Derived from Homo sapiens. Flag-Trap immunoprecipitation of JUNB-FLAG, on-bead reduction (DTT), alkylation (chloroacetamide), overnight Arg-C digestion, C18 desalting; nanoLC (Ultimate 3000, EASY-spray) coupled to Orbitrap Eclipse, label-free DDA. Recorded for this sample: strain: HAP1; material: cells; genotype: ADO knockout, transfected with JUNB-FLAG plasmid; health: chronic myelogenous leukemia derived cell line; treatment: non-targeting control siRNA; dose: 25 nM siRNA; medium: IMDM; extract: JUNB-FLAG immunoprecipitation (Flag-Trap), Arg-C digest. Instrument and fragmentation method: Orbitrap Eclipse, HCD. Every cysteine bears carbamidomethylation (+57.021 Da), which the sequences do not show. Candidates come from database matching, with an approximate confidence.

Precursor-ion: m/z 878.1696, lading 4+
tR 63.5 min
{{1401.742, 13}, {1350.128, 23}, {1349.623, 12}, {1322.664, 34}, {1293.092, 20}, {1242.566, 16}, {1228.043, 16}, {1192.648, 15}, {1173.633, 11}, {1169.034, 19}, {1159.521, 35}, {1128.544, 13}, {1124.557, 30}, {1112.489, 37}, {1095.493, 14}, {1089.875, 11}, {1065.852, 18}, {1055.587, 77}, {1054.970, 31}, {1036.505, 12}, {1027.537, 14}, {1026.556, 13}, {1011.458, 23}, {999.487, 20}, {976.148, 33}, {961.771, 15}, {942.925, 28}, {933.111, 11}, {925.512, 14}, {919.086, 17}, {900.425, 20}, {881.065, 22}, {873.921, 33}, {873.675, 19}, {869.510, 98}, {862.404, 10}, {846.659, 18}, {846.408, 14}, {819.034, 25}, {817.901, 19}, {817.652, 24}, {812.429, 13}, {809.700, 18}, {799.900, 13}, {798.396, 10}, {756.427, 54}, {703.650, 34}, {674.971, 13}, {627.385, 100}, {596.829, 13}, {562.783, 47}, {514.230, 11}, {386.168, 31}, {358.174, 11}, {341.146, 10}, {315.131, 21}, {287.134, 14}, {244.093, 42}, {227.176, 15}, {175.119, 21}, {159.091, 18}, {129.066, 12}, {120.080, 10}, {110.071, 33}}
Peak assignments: [(110.07, "imm. H"), (120.08, "imm. F"), (129.07, "b2"), (159.09, "imm. W"), (175.12, "y1"), (227.18, "internal LL"), (244.09, "b3"), (287.13, "y2-NH3"), (315.13, "b4"), (358.17, "a5"), (386.17, "b5"), (514.23, "b6"), (596.83, "y9++"), (627.39, "y5"), (703.65, "y16+++"), (756.43, "y6"), (798.40, "y12++"), (812.43, "b9"), (819.03, "b22+++"), (862.40, "y20+++"), (869.51, "y7"), (873.68, "prec-H2O++++"), (873.92, "prec-NH3++++"), (881.07, "b23+++"), (925.51, "b10"), (933.11, "y22+++"), (942.93, "y14++"), (961.77, "b25+++"), (999.49, "y24+++"), (1011.46, "y15++"), (1026.56, "b11"), (1054.97, "y16++"), (1055.59, "y8"), (1065.85, "y26+++"), (1112.49, "y17++"), (1159.52, "b21++"), (1169.03, "y18++"), (1173.63, "b12"), (1192.65, "y9"), (1228.04, "b22++"), (1242.57, "y19++"), (1293.09, "y20++"), (1349.62, "y21++"), (1350.13, "y21++ iso1"), (1401.74, "b14")]
Likeliest peptide: GADAAQAKVLTFLDSHCECNEHWLEPLLER - confident
Calculated mass: 3508.6504 Da | Share of listed intensity explained: 75% | Protein match: Polypeptide N-acetylgalactosaminyltransferase 2 (GALNT2, Q10471) | Observed mass: 3508.649 Da | Residues the ladder does not order: G1-A2, A7-K8, C17-E18, C19-E21, P26-E29